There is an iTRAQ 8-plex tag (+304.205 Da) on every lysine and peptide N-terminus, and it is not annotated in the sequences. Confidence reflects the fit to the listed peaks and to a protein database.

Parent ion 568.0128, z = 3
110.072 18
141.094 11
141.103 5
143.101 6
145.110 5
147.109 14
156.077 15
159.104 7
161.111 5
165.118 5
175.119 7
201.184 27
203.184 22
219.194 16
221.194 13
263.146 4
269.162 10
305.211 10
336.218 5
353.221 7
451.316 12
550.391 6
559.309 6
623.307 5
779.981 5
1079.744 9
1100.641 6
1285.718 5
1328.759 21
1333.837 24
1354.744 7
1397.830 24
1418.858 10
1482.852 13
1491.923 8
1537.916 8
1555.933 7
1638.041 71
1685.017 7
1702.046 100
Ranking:
1) M(ox)GNPKVK 40%
Neutral mass: 1701.017 Da
Annotated peaks:
110.072 18 unknown
141.094 11 unknown
141.103 5 unknown
143.101 6 unknown
145.110 5 unknown
147.109 14 unknown
156.077 15 unknown
159.104 7 unknown
161.111 5 unknown
165.118 5 unknown
175.119 7 unknown
201.184 27 unknown
203.184 22 unknown
219.194 16 unknown
221.194 13 unknown
263.146 4 unknown
269.162 10 unknown
305.211 10 tag ion
336.218 5 unknown
353.221 7 unknown
451.316 12 y1
550.391 6 y2
559.309 6 unknown
623.307 5 b3
779.981 5 unknown
1079.744 9 y4
1100.641 6 unknown
1285.718 5 unknown
1328.759 21 unknown
1333.837 24 unknown
1354.744 7 unknown
1397.830 24 unknown
1418.858 10 unknown
1482.852 13 unknown
1491.923 8 unknown
1537.916 8 unknown
1555.933 7 unknown
1638.041 71 unknown
1685.017 7 unknown
1702.046 100 prec

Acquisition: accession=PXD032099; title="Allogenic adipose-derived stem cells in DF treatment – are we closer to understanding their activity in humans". organism=Homo sapiens. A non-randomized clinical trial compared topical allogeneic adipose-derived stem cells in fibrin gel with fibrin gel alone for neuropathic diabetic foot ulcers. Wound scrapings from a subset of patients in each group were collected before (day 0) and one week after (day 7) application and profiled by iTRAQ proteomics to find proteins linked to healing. Recorded for this sample: material: wound scraping; clinical group: neuropathic diabetic foot ulcer. The protein sample was treated with trypsin for digestion. MS/MS acquired on Q Exactive. Multiply charged fragments may be listed at their singly charged m/z, since the data were charge-deconvoluted.